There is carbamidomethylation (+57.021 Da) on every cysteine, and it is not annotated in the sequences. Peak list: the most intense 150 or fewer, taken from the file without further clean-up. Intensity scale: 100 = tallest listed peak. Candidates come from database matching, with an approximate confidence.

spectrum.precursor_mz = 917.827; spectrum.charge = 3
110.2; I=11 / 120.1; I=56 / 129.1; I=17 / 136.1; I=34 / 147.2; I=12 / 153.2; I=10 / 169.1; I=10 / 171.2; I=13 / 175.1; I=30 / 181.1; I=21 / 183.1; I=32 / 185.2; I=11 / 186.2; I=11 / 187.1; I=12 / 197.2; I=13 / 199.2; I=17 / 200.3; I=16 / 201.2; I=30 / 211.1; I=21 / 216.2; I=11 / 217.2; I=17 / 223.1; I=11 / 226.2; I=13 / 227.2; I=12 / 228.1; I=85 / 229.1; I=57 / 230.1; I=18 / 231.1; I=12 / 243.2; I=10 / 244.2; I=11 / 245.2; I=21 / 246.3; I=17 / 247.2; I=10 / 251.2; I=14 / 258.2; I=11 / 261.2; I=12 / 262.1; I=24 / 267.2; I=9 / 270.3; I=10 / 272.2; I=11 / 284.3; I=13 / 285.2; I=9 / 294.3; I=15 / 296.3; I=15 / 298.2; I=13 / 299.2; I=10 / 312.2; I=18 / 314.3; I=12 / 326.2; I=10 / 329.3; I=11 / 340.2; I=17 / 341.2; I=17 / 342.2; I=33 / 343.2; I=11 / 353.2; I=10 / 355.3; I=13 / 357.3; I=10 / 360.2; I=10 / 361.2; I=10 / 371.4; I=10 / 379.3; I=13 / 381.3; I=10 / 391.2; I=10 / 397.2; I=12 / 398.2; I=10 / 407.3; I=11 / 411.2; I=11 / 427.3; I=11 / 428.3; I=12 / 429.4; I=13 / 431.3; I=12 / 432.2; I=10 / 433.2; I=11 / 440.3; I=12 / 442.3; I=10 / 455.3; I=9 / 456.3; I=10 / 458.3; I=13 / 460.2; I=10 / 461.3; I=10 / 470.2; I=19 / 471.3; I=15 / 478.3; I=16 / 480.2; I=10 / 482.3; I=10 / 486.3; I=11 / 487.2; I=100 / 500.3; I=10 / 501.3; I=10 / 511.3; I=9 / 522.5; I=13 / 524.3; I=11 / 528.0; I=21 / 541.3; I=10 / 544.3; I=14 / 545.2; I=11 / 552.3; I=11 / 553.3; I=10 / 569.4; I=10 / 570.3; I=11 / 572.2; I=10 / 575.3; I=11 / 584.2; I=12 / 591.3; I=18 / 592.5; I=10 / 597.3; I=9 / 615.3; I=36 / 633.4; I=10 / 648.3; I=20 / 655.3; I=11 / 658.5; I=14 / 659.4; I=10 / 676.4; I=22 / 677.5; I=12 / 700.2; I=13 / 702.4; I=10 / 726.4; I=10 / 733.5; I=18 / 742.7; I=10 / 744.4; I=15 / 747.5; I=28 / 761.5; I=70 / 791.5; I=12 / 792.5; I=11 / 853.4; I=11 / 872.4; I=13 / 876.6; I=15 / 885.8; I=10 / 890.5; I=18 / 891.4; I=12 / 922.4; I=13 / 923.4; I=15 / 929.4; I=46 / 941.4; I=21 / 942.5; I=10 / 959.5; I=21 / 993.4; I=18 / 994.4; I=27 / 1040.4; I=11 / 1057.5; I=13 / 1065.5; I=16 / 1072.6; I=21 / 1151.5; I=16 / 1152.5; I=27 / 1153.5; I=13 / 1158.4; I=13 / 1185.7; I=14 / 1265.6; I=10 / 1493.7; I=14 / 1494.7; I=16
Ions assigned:
  487.2 y4
  761.5 b7
  120.1 F immonium
  929.4 y8
  615.3 y5
  175.1 y1
  262.1 y2
  1072.6 b10
  959.5 b9
  648.3 b6
  470.2 y4-NH3
  591.3 b5
  478.3 b4
  296.3 b5^2+
  744.4 y6
  251.2 b2
  1185.7 b11
  1057.5 y9
  872.4 y7
  244.2 y2-H2O or y4^2+
  1040.4 y9-NH3
  223.1 a2
  461.3 b4-NH3
  480.2 b9^2+
  361.2 b3-H2O
  460.2 b4-H2O
  597.3 y5-H2O
Best match: HLQVLGLPTILFFNTQGQEQPQSR
Estimated probability: 99%
Next best: none
Mods: none; Formula: C124H195N35O36; Intensity explained: 26%; Bond coverage: 16 of 23; Neutral mass: 2750.459 Da; Residues whose order the peaks leave open: H1-L2, Q3-V4, P8-T9, F12-T15, P21-Q22

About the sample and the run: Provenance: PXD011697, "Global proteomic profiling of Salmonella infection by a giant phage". The origin of the sample is Salmonella phage SPN3US. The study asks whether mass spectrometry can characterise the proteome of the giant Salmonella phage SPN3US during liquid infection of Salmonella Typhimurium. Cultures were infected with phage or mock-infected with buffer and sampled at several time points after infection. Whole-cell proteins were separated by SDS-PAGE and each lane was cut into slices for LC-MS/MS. Recorded for this sample: material: cells; medium: M9CA medium with glucose. Proteins were cut into peptides with trypsin. The spectra were recorded on Orbitrap Fusion Lumos. Fragment m/z values are accurate only to about 0.5.